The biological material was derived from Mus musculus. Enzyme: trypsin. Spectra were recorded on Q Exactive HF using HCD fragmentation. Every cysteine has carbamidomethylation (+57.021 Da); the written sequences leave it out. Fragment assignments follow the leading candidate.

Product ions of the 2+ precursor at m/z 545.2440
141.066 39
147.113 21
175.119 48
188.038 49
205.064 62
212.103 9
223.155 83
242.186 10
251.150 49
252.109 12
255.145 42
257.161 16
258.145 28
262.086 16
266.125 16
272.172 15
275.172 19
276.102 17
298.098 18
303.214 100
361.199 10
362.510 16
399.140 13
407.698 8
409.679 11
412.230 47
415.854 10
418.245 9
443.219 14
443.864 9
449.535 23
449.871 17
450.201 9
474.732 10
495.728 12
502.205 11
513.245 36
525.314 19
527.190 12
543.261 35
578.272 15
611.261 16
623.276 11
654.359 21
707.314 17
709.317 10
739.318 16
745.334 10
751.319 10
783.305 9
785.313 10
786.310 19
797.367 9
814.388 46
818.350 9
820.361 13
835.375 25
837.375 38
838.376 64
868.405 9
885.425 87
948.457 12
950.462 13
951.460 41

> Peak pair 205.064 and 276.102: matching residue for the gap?
The two peaks differ by 71.038; this matches alanine (A), residue mass 71.037.

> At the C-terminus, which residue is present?
Lysine, i.e. K.

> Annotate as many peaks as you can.
141.07,b2-CH4SO
147.11,y1
205.06,b2
212.10,b3-CH4SO
257.16,y2-H2O
258.15,y2-NH3
275.17,y2
276.10,b3
407.70,y6++
412.23,y3
443.22,y7++
513.25,p-CH4SO++
525.31,y4
654.36,y5
751.32,b7-CH4SO
797.37,y6-NH3
814.39,y6
868.41,y7-NH3
885.43,y7

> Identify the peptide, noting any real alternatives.
GM(+15.99)ACEIHQK
Reliability: 99%
Also possible: none in contention